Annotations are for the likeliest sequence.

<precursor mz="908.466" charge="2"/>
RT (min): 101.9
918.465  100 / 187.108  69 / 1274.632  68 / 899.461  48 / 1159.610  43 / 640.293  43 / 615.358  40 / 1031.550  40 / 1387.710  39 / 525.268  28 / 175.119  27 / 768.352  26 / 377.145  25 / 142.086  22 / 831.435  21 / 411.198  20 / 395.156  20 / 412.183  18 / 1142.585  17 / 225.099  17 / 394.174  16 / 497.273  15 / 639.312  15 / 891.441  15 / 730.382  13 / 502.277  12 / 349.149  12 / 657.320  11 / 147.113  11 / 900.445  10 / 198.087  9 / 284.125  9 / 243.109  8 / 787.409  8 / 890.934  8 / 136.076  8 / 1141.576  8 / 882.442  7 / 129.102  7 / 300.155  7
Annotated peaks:
mz,ion
175.12,y1
502.28,y4
615.36,y5
730.38,y6
831.44,y7
918.47,y8
1031.55,y9
1159.61,y10
1274.63,y11
1387.71,y12
787.41,y13 2+
243.11,b2
657.32,b5
900.45,y8-H2O
1142.59,y10-NH3
225.10,b2-H2O
411.20,b3-H2O
412.18,b3-NH3
525.27,b4-NH3
639.31,b5-H2O
640.29,b5-NH3
768.35,b6-NH3
899.46,parent-H2O 2+
Top hit: QNK(+58.01)LDQISTDLNNVR, more likely than not

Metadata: Organisms in this study: Caenorhabditis elegans and Homo sapiens. Protease for the digest: trypsin. Recorded with HCD fragmentation (instrument: Q Exactive HF).